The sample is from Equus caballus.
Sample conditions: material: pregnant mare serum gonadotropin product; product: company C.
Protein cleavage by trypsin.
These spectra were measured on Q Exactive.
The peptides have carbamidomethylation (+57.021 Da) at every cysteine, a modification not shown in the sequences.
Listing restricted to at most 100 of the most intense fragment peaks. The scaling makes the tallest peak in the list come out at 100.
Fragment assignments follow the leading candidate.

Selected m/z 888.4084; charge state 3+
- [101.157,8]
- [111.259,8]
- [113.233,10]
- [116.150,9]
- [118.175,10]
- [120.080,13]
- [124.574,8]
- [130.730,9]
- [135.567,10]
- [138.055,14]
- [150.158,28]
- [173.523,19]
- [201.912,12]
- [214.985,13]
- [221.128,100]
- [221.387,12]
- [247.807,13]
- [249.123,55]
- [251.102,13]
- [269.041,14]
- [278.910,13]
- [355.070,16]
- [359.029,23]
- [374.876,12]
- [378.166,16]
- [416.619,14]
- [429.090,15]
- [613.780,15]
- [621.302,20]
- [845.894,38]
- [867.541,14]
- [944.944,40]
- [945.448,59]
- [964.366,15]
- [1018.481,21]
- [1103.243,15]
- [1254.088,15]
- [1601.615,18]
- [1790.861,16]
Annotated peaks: 621.302 (y5), 845.894 (y14^2), 944.944 (y16^2), 1018.481 (y17^2), 249.123 (b2), 378.166 (b3), 221.128 (a2), 120.080 (immonium F), 945.448 (y16^2+i)
Leading candidate: TFESYFPTPAALCEELWSHSYK
Chance of being right: 90%
Could also be: none close
PTMs: only the fixed ones | Bond coverage: 6 of 21 | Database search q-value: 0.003 | Measured neutral mass: 2662.203 Da